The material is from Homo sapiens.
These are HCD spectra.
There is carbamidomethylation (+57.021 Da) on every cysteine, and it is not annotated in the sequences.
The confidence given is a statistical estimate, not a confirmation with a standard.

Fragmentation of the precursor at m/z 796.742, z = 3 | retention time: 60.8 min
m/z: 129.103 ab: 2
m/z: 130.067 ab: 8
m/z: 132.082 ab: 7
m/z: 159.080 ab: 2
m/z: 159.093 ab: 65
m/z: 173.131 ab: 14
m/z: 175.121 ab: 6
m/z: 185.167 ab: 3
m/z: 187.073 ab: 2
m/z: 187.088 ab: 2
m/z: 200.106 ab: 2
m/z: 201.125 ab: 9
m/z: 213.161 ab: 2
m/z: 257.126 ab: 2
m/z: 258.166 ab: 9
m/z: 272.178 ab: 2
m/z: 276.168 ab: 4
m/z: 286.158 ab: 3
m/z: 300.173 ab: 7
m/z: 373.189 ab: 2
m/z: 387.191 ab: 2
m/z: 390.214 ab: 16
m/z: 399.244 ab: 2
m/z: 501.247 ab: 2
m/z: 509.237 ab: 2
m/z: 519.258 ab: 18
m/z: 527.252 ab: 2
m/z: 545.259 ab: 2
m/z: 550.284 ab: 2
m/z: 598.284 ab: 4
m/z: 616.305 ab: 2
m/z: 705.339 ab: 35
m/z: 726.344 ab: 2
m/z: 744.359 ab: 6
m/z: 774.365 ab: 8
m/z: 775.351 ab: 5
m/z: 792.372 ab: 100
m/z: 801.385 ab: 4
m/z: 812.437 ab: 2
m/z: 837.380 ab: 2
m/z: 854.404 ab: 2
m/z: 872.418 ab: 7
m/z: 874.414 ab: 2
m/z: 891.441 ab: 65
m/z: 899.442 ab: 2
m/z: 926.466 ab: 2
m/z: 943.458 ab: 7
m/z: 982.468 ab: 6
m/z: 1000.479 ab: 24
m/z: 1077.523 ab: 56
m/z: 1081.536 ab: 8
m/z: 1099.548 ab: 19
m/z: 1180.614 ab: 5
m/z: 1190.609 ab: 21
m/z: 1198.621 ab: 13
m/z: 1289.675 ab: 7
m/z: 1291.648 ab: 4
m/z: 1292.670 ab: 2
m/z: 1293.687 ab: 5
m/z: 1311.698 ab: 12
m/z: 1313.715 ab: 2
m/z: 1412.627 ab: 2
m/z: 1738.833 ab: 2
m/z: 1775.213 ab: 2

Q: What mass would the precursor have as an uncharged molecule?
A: From (m/z − 1.00728) × 3 we get 2387.204 Da.

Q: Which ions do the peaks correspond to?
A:
ion	m/z
y_1 +R	175.121
y_2 +T	276.168
y_3 +N	390.214
y_4 +E	519.258
y_5 +W	705.339
y_6 +S	792.372
y_7 +V	891.441
y_8 +W	1077.523
y_9 +L	1190.609
y_10 +V	1289.675
b_2 +SL	201.125
b_4 +GE	387.191
b_6 +SA	545.259
b_7 +A	616.305
b_8 +Q	744.359
b_9 +G	801.385
b_10 +A	872.418
b_11 +A	943.458
b_12 +G	1000.479
b_13 +V	1099.548
b_14 +V	1198.621
b_15 +L	1311.698
y_3-NH3	373.189
y_4-H2O	501.247
y_6-H2O	774.365
y_6-NH3	775.351
y_7-NH3	874.414
b_6-H2O	527.252
b_7-H2O	598.284
b_8-H2O	726.344
b_10-H2O	854.404
b_12-H2O	982.468
b_13-H2O	1081.536
b_14-H2O	1180.614
b_15-H2O	1293.687
a_2	173.131
internal SA	159.080
internal VL-CO	185.167
internal GE	187.073
internal AQ	200.106
internal VL	213.161
internal AQG	257.126
internal LW-CO	272.178
internal WV	286.158
internal LW	300.173
internal VLW	399.244
imm(W)	159.093

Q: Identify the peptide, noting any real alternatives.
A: SLGESAAQGAAGVVLWVSWENTR
Reliability: high, 99%

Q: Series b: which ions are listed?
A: b2, b4, b6, b7, b8, b9, b10, b11, b12, b13, b14 and b15.

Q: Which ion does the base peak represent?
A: The ion observed at m/z 792.372 is y_6. It represents the last 6 residues (SWENTR), charge 1+.

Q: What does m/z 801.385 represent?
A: The ion at m/z 801.385 is b_9, corresponding to the first 9 residues (SLGESAAQG), charge 1+.